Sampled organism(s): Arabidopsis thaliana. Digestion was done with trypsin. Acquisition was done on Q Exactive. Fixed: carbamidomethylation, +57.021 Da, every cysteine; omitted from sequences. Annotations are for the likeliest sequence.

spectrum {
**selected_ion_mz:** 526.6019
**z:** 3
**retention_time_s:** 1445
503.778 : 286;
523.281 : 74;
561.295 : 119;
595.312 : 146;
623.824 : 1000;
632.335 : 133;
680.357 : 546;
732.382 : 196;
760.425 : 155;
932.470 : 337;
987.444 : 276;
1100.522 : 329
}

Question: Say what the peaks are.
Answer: 523.281 y10++, 561.295 y5, 595.312 y12++, 623.824 y13++, 632.335 y6, 680.357 y14++, 760.425 y7, 932.470 y9

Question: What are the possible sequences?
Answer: SMIGGSLGDKAGEDLK
Confidence: near certain, 99%

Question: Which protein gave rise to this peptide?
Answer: 26S proteasome non-ATPase regulatory subunit 12 homolog A (RPN5A, Q9FIB6), residues 323 to 338 (not unique: other genes encoding it, 2).